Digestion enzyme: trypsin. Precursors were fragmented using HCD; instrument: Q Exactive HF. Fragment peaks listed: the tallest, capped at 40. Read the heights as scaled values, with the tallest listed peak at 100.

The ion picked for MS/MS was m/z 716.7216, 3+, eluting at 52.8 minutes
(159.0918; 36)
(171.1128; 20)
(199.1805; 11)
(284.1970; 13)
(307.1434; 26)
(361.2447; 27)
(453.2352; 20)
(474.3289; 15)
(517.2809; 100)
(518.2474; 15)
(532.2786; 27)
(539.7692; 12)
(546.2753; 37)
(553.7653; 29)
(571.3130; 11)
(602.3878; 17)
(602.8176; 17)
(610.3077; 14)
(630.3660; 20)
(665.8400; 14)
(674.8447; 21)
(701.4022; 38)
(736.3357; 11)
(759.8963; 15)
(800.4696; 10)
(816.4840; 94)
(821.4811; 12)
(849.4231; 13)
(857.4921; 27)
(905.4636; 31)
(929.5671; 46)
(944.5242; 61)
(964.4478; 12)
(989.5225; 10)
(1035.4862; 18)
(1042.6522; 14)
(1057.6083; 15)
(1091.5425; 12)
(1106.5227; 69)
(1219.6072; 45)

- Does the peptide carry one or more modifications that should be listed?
  Yes, as follows: carbamidomethylation on C18.

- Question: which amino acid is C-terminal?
  K = lysine.

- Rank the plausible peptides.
  AVIAHFHEWLSGVALPLC(+57.02)K
Estimated confidence: confident, 99%

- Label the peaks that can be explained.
  159.0918 immonium W; 171.1128 b(2); 284.1970 b(3); 307.1434 y(2); 453.2352 b(8)²⁺; 517.2809 y(4); 546.2753 b(9)²⁺; 602.8176 b(10)²⁺; 630.3660 y(5); 665.8400 b(12)-H2O²⁺; 674.8447 b(12)²⁺; 701.4022 y(6); 759.8963 b(14)²⁺; 800.4696 y(7); 857.4921 y(8); 905.4636 b(8); 944.5242 y(9); 989.5225 y(17)²⁺; 1057.6083 y(10); 1091.5425 b(9)

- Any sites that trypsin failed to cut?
  Count: 0.

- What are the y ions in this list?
  y2, y4, y5, y6, y7, y8, y9, y10 and y17.